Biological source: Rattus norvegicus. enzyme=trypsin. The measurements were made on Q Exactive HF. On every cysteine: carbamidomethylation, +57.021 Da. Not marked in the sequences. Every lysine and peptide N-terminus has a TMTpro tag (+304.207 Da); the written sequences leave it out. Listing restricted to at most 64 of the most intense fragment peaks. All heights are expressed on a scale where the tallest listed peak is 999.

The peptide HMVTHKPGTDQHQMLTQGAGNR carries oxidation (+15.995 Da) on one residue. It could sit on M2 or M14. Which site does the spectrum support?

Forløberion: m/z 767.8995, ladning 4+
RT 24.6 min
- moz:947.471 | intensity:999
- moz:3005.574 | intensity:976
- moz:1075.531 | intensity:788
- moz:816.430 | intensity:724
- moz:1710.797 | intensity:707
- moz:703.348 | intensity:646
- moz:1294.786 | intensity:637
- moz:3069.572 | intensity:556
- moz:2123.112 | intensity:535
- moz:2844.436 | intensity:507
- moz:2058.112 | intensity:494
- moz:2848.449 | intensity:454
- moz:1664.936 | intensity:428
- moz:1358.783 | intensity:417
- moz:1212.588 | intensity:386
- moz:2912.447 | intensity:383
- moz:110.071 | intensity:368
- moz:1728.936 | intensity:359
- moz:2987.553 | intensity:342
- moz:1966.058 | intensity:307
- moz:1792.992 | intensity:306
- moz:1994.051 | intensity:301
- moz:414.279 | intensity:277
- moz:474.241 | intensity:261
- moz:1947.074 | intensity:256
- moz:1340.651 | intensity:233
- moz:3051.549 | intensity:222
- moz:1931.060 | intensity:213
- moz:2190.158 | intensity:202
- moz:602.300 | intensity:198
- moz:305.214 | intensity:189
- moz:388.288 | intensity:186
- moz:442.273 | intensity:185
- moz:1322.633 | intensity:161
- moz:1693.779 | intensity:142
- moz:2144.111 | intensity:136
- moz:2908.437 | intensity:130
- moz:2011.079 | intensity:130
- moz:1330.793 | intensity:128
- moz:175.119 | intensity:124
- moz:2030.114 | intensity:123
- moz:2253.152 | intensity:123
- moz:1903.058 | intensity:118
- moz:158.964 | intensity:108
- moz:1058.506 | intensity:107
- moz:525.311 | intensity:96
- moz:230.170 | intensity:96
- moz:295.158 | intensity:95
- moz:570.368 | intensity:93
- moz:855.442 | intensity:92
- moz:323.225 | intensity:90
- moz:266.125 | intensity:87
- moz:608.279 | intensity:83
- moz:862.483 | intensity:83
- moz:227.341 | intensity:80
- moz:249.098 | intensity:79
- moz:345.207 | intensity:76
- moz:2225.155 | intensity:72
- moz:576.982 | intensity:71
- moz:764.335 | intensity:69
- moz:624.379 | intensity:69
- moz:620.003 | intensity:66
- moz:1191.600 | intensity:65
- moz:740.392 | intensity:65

M2 carries the modification: HM[+15.9949]VTHKPGTDQHQMLTQGAGNR. M2 accounts for y9 at 947.471, y10 at 1075.531 and y16 at 1710.797, which M14 cannot do.

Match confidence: 99%
Explained peaks: 110.071 [immonium H]; 175.119 [y1]; 266.125 [int(QH)]; 295.158 [b2²⁺]; 305.214 [cleaved tag]; 414.279 [a1]; 442.273 [b1]; 474.241 [y5]; 525.311 [b2-CH4SO]; 570.368 [int(HK)]; 576.982 [b10³⁺]; 602.300 [y6]; 624.379 [b3-CH4SO]; 703.348 [y7]; 816.430 [y8]; 862.483 [b5-CH4SO]; 947.471 [y9]; 1058.506 [y10-NH3]; 1075.531 [y10]; 1212.588 [y11]; 1294.786 [b6-CH4SO]; 1322.633 [y12-H2O]; 1330.793 [a6]; 1340.651 [y12]; 1358.783 [b6]; 1664.936 [b10-CH4SO]; 1693.779 [y16-NH3]; 1710.797 [y16]; 1728.936 [b10]; 1792.992 [b11-CH4SO]; 1966.058 [a12]; 1994.051 [b12]; 2058.112 [b13-CH4SO]; 2225.155 [a14]; 2253.152 [b14]